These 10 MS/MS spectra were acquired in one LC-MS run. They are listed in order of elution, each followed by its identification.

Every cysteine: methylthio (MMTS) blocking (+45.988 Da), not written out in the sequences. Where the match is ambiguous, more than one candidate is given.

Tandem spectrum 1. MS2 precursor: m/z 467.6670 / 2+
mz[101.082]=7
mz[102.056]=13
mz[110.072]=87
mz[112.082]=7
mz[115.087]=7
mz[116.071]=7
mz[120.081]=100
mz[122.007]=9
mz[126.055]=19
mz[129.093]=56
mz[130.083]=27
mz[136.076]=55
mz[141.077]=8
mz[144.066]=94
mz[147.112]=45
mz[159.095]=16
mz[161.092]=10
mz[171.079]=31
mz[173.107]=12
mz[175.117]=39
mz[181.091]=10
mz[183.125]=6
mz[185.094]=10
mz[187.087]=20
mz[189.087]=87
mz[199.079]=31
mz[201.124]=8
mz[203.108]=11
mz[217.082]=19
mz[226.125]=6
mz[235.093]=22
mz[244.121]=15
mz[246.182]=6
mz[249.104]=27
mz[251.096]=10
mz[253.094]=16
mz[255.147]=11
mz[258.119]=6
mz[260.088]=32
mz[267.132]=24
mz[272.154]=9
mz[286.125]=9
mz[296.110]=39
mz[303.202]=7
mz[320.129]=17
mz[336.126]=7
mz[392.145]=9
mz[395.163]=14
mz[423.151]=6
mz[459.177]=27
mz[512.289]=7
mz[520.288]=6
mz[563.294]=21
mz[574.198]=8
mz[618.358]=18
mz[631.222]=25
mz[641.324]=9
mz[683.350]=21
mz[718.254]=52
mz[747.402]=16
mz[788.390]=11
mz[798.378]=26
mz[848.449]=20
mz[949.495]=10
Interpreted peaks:
m/z 147.11: y1 +K
m/z 296.11: y2 +C
m/z 459.18: y3 +Y
m/z 574.20: y4 +D
m/z 631.22: y5 +G
m/z 718.25: y6 +S
m/z 217.08: b2 +DT
m/z 189.09: a2
m/z 260.09: internal SGD
m/z 423.15: internal SGDY
m/z 136.08: immonium Y
Rank 1: DTSGDYCK
Probability correct: 0.99
Calculated monoisotopic mass: 933.3208 Da
Intensity explained: 28%
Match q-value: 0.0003

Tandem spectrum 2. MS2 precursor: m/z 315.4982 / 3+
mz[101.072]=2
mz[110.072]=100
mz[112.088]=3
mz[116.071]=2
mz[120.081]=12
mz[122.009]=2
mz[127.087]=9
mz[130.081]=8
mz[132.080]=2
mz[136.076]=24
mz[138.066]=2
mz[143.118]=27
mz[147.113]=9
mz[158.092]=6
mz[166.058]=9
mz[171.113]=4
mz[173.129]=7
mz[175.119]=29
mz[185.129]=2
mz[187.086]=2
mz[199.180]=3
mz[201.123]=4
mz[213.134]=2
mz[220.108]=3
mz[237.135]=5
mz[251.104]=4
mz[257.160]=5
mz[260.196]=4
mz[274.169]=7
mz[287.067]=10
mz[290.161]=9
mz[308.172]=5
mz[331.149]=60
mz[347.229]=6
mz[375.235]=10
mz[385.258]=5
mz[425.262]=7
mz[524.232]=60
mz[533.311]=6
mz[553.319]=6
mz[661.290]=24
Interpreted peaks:
m/z 175.12: y1 +R
m/z 375.24: y3 +TV
m/z 524.23: y4 +C
m/z 661.29: y5 +H
m/z 331.15: y5²⁺
m/z 185.13: b2 +IA
m/z 158.09: y1-NH3
m/z 257.16: y2-NH3
m/z 143.12: internal AV-CO
m/z 171.11: internal AV
m/z 173.13: internal TV-CO
m/z 201.12: internal TV
m/z 237.14: internal VH
m/z 308.17: internal AVH
m/z 110.07: immonium H
m/z 112.09: immonium R-NH3
Rank 1: IAVHCTVR
Probability correct: 0.99
Calculated monoisotopic mass: 943.4732 Da
Intensity explained: 69%
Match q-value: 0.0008

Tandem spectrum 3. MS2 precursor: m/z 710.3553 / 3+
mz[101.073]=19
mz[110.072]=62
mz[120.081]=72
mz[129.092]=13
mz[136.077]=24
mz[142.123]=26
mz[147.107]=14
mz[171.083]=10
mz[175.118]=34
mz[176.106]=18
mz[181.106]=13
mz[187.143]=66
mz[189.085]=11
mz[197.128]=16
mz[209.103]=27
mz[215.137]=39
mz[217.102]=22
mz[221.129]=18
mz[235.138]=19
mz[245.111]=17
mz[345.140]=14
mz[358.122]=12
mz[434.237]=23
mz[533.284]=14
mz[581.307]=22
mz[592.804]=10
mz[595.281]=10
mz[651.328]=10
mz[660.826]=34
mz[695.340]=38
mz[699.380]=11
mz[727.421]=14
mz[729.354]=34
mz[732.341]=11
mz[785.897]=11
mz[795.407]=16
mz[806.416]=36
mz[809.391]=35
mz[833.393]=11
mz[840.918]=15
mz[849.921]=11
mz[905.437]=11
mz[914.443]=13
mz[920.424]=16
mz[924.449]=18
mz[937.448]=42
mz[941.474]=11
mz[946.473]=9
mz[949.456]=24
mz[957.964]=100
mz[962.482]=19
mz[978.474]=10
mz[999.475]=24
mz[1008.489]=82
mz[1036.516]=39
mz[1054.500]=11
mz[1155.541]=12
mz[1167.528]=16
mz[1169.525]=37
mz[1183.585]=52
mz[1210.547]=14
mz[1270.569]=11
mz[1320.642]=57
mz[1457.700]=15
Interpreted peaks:
m/z 175.12: y1 +R
m/z 434.24: y4 +TSA
m/z 581.31: y5 +F
m/z 695.34: y6 +N
m/z 809.39: y7 +N
m/z 937.45: y8 +Q
m/z 1036.52: y9 +V
m/z 1183.59: y10 +F
m/z 1320.64: y11 +H
m/z 1457.70: y12 +H
m/z 729.35: y12²⁺
m/z 785.90: y13²⁺ +L
m/z 849.92: y14²⁺ +Q
m/z 914.44: y15²⁺ +E
m/z 957.96: y16²⁺ +S
m/z 1008.49: y17²⁺ +T
m/z 215.14: b2 +IT
m/z 946.47: b8
m/z 920.42: y8-NH3
m/z 840.92: y14-H2O²⁺
m/z 905.44: y15-H2O²⁺
m/z 949.46: y16-NH3²⁺
m/z 999.48: y17-H2O²⁺
m/z 197.13: b2-H2O
m/z 187.14: a2
m/z 189.09: internal TS
m/z 345.14: internal SEQ
m/z 110.07: immonium H
m/z 120.08: immonium F
Rank 1: ITSEQLHHFVQNNFTSAR
Probability correct: 0.99
Calculated monoisotopic mass: 2128.0450 Da
Intensity explained: 63%
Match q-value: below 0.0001

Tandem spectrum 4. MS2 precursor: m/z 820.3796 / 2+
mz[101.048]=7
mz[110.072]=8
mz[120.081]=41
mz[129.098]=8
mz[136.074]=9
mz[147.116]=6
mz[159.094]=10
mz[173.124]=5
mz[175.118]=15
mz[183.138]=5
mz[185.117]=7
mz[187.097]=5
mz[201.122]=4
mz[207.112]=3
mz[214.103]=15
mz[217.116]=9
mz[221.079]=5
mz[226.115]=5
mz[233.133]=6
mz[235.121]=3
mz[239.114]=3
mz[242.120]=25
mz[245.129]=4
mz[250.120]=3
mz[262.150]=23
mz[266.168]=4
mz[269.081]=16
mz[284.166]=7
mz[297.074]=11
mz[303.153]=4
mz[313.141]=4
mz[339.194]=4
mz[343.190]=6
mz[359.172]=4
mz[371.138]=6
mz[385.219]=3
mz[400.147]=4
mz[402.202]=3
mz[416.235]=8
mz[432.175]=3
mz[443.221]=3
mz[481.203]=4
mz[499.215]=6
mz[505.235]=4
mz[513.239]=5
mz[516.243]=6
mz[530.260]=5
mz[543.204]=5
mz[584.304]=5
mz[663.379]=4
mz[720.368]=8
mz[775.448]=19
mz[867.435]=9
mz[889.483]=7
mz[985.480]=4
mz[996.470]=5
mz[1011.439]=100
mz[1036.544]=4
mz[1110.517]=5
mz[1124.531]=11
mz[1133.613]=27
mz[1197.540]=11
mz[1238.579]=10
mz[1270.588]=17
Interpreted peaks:
m/z 175.12: y1 +R
m/z 262.15: y2 +S
m/z 505.24: y5 +AGD
m/z 1011.44: y9
m/z 1124.53: y10 +I
m/z 1238.58: y11 +N
m/z 402.20: b5
m/z 516.24: b6 +N
m/z 245.13: y2-NH3
m/z 359.17: y3-H2O
m/z 226.12: b3-H2O
m/z 499.22: b6-NH3
m/z 120.08: immonium F
Rank 1: VSGSANIPCFLAGDSR
Probability correct: 0.90
Calculated monoisotopic mass: 1638.7494 Da
Intensity explained: 38%
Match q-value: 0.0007

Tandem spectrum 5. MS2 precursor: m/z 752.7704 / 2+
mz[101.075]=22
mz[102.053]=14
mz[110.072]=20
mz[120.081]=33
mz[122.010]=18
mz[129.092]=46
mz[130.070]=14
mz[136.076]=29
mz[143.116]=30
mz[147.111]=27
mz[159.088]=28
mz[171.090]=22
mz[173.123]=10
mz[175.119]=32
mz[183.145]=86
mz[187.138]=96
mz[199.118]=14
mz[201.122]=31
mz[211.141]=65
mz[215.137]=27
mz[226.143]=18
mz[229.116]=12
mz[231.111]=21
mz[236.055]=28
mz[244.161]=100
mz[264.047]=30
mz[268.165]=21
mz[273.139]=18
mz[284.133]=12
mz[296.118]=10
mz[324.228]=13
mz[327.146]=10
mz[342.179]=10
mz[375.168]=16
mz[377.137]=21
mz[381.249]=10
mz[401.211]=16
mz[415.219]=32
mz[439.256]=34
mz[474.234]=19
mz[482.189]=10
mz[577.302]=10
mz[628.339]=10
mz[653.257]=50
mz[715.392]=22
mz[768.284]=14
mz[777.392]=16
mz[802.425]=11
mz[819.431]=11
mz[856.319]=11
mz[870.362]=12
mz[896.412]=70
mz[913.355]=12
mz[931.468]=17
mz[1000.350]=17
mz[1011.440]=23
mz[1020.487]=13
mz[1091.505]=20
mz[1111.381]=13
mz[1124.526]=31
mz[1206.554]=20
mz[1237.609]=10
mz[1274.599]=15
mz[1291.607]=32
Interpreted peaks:
m/z 147.11: y1 +K
m/z 482.19: y3 +WC
m/z 1000.35: y9
m/z 264.05: b2 +NC
m/z 1111.38: y10-NH3
m/z 236.06: a2
Rank 1: NCIQSGPGCAWCK
Probability correct: 0.90
Calculated monoisotopic mass: 1503.5260 Da
Intensity explained: 8%
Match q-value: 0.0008

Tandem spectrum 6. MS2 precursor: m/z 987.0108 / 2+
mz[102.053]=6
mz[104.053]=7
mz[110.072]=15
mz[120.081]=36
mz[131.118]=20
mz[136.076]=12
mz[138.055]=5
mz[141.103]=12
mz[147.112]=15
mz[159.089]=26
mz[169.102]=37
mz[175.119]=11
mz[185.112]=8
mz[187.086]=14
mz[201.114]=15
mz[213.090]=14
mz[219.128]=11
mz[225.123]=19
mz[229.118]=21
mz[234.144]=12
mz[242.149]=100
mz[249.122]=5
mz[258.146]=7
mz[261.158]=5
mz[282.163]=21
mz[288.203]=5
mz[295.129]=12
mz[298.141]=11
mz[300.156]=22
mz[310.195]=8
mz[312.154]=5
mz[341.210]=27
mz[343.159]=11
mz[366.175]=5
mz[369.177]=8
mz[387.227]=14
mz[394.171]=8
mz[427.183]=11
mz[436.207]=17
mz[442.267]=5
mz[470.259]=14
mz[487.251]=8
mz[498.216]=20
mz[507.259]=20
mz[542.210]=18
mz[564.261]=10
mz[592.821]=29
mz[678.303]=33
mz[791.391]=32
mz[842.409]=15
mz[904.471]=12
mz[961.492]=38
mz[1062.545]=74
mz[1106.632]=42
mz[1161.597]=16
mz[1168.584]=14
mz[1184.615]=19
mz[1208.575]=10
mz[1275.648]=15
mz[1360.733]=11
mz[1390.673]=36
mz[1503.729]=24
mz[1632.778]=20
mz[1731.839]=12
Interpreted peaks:
m/z 147.11: y1 +K
m/z 234.14: y2 +S
m/z 436.21: y4 +SD
m/z 564.26: y5 +Q
m/z 678.30: y6 +N
m/z 791.39: y7 +L
m/z 904.47: y8 +L
m/z 961.49: y9 +G
m/z 1062.55: y10 +T
m/z 1161.60: y11 +V
m/z 1275.65: y12 +N
m/z 1390.67: y13 +D
m/z 242.15: b2 +LQ
m/z 470.26: b4 +VE
m/z 225.12: b2-NH3
m/z 442.27: a4
m/z 258.15: internal VTG
m/z 343.16: internal LDN
m/z 102.05: immonium E
Rank 1: LQVELDNVTGLLNQSDSK
Probability correct: 0.99
Calculated monoisotopic mass: 1972.0113 Da
Intensity explained: 41%
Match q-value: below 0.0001

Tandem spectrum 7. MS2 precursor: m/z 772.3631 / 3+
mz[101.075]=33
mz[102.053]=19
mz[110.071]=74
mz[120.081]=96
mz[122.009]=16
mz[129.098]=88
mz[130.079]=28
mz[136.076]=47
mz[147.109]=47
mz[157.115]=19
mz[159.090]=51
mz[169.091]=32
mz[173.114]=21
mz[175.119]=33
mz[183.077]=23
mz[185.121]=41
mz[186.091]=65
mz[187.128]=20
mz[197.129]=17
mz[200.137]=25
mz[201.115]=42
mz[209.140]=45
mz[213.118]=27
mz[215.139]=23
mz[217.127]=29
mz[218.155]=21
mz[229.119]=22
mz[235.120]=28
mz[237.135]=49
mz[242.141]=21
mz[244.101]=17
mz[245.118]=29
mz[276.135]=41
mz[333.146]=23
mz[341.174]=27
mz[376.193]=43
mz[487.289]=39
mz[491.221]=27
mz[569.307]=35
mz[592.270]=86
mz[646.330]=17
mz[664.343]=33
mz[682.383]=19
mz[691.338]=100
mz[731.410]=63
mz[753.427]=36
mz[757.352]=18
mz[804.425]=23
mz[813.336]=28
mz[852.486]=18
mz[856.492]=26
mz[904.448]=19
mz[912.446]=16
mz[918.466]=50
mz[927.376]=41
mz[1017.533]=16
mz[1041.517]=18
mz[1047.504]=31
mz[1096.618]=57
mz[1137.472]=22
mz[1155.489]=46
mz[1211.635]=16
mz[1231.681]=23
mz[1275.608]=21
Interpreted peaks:
m/z 175.12: y1 +R
m/z 376.19: y3 +SN
m/z 491.22: y4 +D
m/z 592.27: y5 +T
m/z 691.34: y6 +V
m/z 804.43: y7 +L
m/z 918.47: y8 +N
m/z 1047.50: y9 +E
m/z 1275.61: y11 +DL
m/z 235.12: b2 +HP
m/z 664.34: b7
m/z 813.34: b8 +C
m/z 927.38: b9 +N
m/z 1155.49: b11 +LD
m/z 646.33: b7-H2O
m/z 1137.47: b11-H2O
m/z 110.07: immonium H
Rank 1: HPSAVTACNLDLENLVTDSNR
Probability correct: 0.99
Calculated monoisotopic mass: 2314.0682 Da
Intensity explained: 32%
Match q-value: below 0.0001
Probable second peptide in the scan: ANFQISNSDEDPFVAIHVDAK, 3+, precursor 773.04. Ions: y5 569.31, y7 753.43, y10 1096.62, y11 1211.64

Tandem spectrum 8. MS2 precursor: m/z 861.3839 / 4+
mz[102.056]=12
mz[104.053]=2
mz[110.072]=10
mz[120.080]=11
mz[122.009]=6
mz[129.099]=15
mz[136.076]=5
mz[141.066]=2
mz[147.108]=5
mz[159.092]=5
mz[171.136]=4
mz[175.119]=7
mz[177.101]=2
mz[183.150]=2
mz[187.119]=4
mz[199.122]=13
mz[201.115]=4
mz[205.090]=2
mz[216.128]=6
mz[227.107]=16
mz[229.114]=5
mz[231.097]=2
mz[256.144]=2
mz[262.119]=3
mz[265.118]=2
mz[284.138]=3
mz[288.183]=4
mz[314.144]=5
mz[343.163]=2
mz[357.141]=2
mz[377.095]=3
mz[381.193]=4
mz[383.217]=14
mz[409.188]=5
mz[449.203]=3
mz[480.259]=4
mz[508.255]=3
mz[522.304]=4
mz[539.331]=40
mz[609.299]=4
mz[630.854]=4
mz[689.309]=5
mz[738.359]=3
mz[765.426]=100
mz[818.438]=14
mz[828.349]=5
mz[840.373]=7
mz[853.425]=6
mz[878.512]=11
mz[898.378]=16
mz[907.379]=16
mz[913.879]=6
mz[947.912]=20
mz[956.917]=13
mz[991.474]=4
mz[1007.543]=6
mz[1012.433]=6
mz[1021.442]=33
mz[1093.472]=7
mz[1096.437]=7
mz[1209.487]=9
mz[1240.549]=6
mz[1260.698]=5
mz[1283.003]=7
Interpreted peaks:
m/z 175.12: y1 +R
m/z 539.33: y5
m/z 765.43: y7 +PE
m/z 383.22: y7²⁺
m/z 878.51: y8 +I
m/z 1007.54: y9 +E
m/z 343.16: b6²⁺
m/z 828.35: b14²⁺
m/z 907.38: b16²⁺ +AS
m/z 956.92: b17²⁺ +V
m/z 1021.44: b18²⁺ +E
m/z 1283.00: b23²⁺
m/z 522.30: y5-NH3
m/z 898.38: b16-H2O²⁺
m/z 947.91: b17-H2O²⁺
m/z 1012.43: b18-H2O²⁺
m/z 1209.49: b22-H2O²⁺
m/z 231.10: internal TE
m/z 256.14: internal PW-CO
m/z 284.14: internal PW
m/z 102.06: immonium E
m/z 110.07: immonium H
m/z 159.09: immonium W
Rank 1: SKPWGENICNHVEDASVECSGTEIPEPGPLR
Probability correct: 0.90
Calculated monoisotopic mass: 3441.5098 Da
Intensity explained: 61%
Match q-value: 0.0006

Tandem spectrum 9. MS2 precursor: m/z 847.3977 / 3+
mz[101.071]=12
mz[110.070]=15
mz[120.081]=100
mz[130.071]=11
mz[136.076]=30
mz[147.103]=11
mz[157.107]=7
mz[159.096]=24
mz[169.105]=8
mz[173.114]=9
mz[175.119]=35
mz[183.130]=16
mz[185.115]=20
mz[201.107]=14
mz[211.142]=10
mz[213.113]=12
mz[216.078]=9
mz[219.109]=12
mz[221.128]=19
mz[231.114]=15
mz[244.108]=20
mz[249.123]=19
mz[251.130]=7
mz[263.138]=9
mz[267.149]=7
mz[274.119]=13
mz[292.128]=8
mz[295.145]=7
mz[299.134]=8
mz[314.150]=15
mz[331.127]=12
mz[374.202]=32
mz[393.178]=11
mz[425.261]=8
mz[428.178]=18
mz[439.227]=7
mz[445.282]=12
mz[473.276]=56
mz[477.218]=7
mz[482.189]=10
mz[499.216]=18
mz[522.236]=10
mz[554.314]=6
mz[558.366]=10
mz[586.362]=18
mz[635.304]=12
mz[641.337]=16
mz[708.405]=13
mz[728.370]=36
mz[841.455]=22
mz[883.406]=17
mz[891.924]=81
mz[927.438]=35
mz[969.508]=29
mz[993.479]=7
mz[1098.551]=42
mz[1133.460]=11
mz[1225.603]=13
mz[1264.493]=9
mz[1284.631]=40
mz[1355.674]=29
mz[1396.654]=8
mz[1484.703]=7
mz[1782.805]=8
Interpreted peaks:
m/z 175.12: y1 +R
m/z 425.26: y3 +IH
m/z 554.31: y4 +E
m/z 641.34: y5 +S
m/z 728.37: y6 +S
m/z 841.46: y7 +L
m/z 969.51: y8 +Q
m/z 1098.55: y9 +E
m/z 1284.63: y10 +W
m/z 1355.67: y11 +A
m/z 1484.70: y12 +E
m/z 891.92: y15²⁺ +PSN
m/z 927.44: y16²⁺ +A
m/z 292.13: b3 +GSF
m/z 393.18: b4 +T
m/z 157.11: y1-H2O
m/z 883.41: y15-NH3²⁺
m/z 274.12: b3-H2O
m/z 522.24: b5-H2O
m/z 221.13: internal FT-CO
m/z 231.11: internal FT-H2O
m/z 249.12: internal FT
m/z 267.15: internal FF-CO
m/z 295.15: internal FF
m/z 299.13: internal PSN
m/z 331.13: internal SNE
m/z 428.18: internal PSNE
m/z 499.22: internal PSNEA
m/z 101.07: immonium Q
m/z 110.07: immonium H
m/z 120.08: immonium F
Rank 1: GSFTFFAPSNEAWEQLSSEIHR
Probability correct: 0.99
Calculated monoisotopic mass: 2539.1768 Da
Intensity explained: 60%
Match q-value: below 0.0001

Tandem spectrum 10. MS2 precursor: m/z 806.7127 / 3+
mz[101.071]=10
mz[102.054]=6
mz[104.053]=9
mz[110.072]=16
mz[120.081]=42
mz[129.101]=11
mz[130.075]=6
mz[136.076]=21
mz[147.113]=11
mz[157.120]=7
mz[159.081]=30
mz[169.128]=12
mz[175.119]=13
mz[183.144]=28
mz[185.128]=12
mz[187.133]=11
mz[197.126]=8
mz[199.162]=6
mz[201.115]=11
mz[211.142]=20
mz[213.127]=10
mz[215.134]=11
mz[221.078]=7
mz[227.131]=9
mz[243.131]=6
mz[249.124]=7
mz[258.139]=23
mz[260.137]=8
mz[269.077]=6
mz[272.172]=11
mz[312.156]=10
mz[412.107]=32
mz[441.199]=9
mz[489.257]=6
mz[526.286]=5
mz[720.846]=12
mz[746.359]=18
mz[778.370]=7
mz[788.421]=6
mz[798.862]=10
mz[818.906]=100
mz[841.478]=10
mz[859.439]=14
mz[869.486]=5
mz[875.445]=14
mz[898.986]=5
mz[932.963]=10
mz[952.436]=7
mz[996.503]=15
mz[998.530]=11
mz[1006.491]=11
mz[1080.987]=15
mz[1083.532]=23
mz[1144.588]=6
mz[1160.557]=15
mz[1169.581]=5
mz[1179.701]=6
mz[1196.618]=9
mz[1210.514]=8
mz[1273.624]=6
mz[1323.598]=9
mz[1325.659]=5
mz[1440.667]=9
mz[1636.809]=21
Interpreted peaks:
m/z 175.12: y1 +R
m/z 489.26: y3 +QW
m/z 746.36: y5 +QE
m/z 859.44: y6 +I
m/z 996.50: y7 +H
m/z 1083.53: y8 +S
m/z 1196.62: y9 +L
m/z 1325.66: y10 +E
m/z 720.85: y11²⁺ +D
m/z 1636.81: y13 +PV
m/z 818.91: y13²⁺
m/z 875.45: y14²⁺ +I
m/z 932.96: y15²⁺ +D
m/z 1006.49: y16²⁺ +F
m/z 1080.99: y17²⁺ +C
m/z 197.13: internal PV
m/z 312.16: internal PVD
m/z 441.20: internal PVDE
m/z 101.07: immonium Q
m/z 102.05: immonium E
m/z 110.07: immonium H
m/z 120.08: immonium F
Rank 1: TGVCFDIPVDELSHIQEQWR
Probability correct: 0.99
Calculated monoisotopic mass: 2417.1144 Da
Intensity explained: 46%
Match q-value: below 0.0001

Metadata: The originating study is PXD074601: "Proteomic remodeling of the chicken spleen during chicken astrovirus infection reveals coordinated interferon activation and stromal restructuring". Sample from Gallus gallus. The digestion used trypsin. Which instrument? Q Exactive.